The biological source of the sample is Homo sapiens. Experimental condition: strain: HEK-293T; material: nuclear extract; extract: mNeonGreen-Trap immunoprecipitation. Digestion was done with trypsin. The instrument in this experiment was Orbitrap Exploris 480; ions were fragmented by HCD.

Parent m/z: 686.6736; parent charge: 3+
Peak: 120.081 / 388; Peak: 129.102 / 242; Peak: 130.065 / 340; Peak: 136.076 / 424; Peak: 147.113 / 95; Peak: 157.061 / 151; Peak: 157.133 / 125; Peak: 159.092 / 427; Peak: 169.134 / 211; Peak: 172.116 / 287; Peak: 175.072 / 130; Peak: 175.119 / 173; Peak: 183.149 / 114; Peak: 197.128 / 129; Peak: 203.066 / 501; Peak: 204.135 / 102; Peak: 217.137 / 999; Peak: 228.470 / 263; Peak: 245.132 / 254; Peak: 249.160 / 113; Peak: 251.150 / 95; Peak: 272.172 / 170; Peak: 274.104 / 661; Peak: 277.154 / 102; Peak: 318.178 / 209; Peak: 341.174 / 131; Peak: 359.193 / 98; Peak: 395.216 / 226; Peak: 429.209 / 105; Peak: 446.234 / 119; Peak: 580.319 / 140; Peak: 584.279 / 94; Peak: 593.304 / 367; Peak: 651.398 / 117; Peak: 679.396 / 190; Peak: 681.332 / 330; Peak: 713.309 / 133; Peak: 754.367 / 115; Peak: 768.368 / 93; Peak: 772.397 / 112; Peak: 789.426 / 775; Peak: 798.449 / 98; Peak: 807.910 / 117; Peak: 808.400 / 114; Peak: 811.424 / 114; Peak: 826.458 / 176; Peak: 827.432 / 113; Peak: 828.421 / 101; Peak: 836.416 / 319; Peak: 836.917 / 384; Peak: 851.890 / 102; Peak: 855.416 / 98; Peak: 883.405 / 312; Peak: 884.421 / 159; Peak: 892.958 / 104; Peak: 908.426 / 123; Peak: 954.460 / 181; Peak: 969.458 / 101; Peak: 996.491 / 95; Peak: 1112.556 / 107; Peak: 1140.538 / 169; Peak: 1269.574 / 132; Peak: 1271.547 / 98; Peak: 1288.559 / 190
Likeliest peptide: SDAIGPREQWEPVFQNGK - very high
Mass error: +1.1 ppm | Backbone bonds with an ion: 13 of 17 | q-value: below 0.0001 | Protein match: Protein FRG1 (FRG1, Q14331) | Species: Homo sapiens
Peak labels: 147.113: y(1) | 204.135: y(2) | 318.178: y(3) | 446.234: y(4) | 593.304: y(5) | 789.426: y(7) | 395.216: y(7)^2 | 681.332: y(11)^2 | 807.910: y(13)^2 | 836.416: y(14)^2 | 892.958: y(15)^2 | 203.066: b(2) | 274.104: b(3) | 954.460: b(9) | 1140.538: b(10) | 1269.574: b(11) | 129.102: y(1)-H2O | 429.209: y(4)-NH3 | 772.397: y(7)-NH3 | 808.400: b(8)-H2O | 175.072: a(2) | 1112.556: a(10) | 169.134: internal PV-CO | 197.128: internal PV | 120.081: imm(F) | 159.092: imm(W) | 836.917: y(14)^2 M+1